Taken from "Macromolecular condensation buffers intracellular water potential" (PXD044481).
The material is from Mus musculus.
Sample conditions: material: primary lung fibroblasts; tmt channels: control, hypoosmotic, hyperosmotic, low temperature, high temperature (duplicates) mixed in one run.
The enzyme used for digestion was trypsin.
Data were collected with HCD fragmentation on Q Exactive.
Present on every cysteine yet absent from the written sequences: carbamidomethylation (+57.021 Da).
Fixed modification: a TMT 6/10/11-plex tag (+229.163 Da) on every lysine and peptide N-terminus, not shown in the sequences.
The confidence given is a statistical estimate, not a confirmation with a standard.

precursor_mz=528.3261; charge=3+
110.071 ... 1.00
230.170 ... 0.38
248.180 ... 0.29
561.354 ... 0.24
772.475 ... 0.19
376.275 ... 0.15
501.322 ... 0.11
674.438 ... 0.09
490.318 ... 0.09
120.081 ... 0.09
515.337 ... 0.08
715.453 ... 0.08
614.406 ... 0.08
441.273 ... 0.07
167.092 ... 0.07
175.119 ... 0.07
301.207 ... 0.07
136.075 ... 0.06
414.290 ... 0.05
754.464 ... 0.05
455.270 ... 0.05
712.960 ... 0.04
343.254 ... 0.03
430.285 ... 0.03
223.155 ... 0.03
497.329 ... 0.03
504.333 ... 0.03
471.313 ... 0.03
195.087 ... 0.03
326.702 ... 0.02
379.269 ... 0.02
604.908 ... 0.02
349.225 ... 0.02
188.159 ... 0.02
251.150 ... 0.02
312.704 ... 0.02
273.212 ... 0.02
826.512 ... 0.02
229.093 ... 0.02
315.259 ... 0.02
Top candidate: ISALTGHLANK
Conf.: 99%
Modified residues: only the fixed ones
Chemical formula: C65[13C]8H125N17[15N]2O19
Mass error: -2.7 ppm
Explained intensity: 71%
Backbone bonds with an ion: 10 of 10
Protein match: Ankycorbin (Rai14, Q9EP71)
Location: 750-760
Species: Mus musculus
Order not fixed by the main ion series: none
Peak labels:
ion	m/z
imm(H)	110.07
internal GH-CO	167.09
internal GH	195.09
internal HL-CO	223.16
whole tag	230.17
internal HL	251.15
a1	315.26
b1	343.25
y1	376.28
b2	430.29
b7 2+	455.27
y2	490.32
b3	501.32
y3	561.35
b4	614.41
y4	674.44
b5	715.45
b6-H2O	754.46
b6	772.48